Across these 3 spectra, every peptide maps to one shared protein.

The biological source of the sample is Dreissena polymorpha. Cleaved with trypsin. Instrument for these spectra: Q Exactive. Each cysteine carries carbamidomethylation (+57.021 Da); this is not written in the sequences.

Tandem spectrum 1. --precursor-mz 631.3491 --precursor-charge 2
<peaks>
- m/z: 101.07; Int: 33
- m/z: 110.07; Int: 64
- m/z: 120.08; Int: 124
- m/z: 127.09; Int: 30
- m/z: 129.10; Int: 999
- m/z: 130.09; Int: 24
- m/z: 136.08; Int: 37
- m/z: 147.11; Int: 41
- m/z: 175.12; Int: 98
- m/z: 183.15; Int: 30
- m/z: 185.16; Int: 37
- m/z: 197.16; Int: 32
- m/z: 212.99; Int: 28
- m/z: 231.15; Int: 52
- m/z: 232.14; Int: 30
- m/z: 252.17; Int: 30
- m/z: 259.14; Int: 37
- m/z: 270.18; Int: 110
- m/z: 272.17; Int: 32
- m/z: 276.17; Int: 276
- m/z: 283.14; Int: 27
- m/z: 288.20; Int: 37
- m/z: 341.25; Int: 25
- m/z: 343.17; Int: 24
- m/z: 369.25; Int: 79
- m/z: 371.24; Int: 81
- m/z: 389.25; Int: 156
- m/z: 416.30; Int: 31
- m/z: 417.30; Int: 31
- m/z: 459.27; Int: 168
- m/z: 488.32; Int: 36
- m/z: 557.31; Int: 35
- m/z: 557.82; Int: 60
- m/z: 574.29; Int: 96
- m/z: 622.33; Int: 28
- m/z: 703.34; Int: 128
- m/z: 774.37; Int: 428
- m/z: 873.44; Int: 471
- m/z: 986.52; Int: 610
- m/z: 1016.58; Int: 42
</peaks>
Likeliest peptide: FKLVAEDVQGR - confident, 99%
Marked peaks: imm(Q) at 101.07; imm(F) at 120.08; y1+ at 175.12; y2+ at 232.14; b2-NH3+ at 259.14; b2+ at 276.17; internal KLV at 341.25; y3-NH3+ at 343.17; b3-H2O+ at 371.24; b3+ at 389.25; y4+ at 459.27; b4+ at 488.32; y5+ at 574.29; y6+ at 703.34; y7+ at 774.37; y8+ at 873.44; y9+ at 986.52

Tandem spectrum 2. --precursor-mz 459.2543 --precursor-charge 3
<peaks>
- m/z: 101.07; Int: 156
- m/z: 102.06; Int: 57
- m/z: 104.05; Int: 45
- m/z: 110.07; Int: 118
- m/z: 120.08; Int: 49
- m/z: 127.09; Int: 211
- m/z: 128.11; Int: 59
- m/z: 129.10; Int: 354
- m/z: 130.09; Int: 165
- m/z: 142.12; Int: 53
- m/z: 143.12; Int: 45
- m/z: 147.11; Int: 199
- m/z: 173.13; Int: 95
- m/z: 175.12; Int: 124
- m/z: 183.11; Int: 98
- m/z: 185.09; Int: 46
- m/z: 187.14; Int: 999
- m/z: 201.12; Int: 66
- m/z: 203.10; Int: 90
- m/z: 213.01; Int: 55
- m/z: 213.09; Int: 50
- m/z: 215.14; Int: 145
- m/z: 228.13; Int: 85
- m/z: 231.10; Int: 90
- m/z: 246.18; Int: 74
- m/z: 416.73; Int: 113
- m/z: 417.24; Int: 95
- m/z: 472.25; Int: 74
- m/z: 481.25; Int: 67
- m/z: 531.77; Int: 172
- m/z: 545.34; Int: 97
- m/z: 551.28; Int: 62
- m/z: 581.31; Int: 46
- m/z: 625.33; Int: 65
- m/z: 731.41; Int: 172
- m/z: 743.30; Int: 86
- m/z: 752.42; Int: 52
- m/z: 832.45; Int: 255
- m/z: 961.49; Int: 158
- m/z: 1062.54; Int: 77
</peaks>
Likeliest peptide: TIVTETGEKIER - confident, 99%
Marked peaks: imm(E) at 102.06; internal VT-CO at 173.13; y1+ at 175.12; internal VT-H2O at 183.11; a2+ at 187.14; internal VT at 201.12; internal TE-CO at 203.10; internal TE-H2O at 213.09; b2+ at 215.14; internal TE at 231.10; y7++ at 416.73; y8-H2O++ at 472.25; y8++ at 481.25; y9++ at 531.77; y4+ at 545.34; y10++ at 581.31; y6+ at 731.41; y7+ at 832.45; y8+ at 961.49; y9+ at 1062.54

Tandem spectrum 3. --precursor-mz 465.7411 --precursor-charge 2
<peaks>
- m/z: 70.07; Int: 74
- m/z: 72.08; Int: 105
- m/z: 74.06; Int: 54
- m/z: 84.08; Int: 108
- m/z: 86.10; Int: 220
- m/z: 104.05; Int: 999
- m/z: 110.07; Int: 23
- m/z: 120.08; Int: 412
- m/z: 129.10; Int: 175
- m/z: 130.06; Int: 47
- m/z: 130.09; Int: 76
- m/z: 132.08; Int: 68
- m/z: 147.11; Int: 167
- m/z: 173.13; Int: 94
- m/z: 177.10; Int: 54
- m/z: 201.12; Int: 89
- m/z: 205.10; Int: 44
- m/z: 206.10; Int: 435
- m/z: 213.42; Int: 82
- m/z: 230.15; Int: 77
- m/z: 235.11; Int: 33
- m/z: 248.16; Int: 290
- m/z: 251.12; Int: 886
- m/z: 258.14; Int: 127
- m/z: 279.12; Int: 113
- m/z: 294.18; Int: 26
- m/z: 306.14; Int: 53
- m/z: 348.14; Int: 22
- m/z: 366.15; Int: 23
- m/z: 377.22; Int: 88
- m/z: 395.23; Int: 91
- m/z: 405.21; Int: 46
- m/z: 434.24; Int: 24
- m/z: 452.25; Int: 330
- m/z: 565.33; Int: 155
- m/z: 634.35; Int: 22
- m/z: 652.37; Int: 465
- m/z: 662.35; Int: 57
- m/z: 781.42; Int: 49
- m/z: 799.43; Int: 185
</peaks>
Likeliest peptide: MFSIGFTK - confident, 99%
Marked peaks: imm(T) at 74.06; imm(K-NH3) at 84.08; imm(L/I) at 86.10; imm(M) at 104.05; imm(F) at 120.08; y1-H2O+ at 129.10; y1-NH3+ at 130.09; y1+ at 147.11; internal SI-CO at 173.13; internal GF-CO at 177.10; internal SI at 201.12; internal GF at 205.10; y2-H2O+ at 230.15; internal FS at 235.11; y2+ at 248.16; a2+ at 251.12; internal SIG at 258.14; b2+ at 279.12; internal GFT at 306.14; b3-H2O+ at 348.14; b3+ at 366.15; y3-H2O+ at 377.22; y3+ at 395.23; internal FSIG at 405.21; y4-H2O+ at 434.24; y4+ at 452.25; y5+ at 565.33; y6-H2O+ at 634.35; y6+ at 652.37; y7-H2O+ at 781.42; y7+ at 799.43

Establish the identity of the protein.
Small ribosomal subunit protein eS1 (DPMN_115966, A0A9D4KNV9).

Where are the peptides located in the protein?
FKLVAEDVQGR (84-94), MFSIGFTK (137-144), TIVTETGEKIER (239-250).

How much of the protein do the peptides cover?
They account for 31 of the protein's 262 residues (12%).